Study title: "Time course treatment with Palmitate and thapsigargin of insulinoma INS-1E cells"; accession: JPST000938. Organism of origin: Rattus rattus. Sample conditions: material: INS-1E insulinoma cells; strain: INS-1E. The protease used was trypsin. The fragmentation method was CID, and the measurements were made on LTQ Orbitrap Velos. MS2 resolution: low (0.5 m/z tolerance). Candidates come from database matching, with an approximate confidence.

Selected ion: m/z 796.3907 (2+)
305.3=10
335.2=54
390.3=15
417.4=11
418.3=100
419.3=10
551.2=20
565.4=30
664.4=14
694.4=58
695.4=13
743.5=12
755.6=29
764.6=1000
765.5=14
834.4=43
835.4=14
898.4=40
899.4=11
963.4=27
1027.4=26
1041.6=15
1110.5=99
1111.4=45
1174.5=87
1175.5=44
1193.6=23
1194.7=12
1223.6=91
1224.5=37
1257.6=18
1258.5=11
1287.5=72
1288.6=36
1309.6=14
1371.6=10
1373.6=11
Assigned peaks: [(335.2, "y2"), (390.3, "a1"), (418.3, "b1"), (419.3, "b1 iso1"), (565.4, "b2"), (694.4, "b3"), (695.4, "b3 iso1"), (898.4, "y7"), (899.4, "y7 iso1"), (1027.4, "y8"), (1041.6, "b6"), (1110.5, "b7-18"), (1111.4, "b7-18 iso1"), (1174.5, "y9"), (1175.5, "y9 iso1")]
Match: (+304.21)-LFESM(+15.99)LSEC(+57.02)R
Match confidence: high, 99%
Precursor mass error: -1.3 ppm | Cleavages seen: 5 of 9 | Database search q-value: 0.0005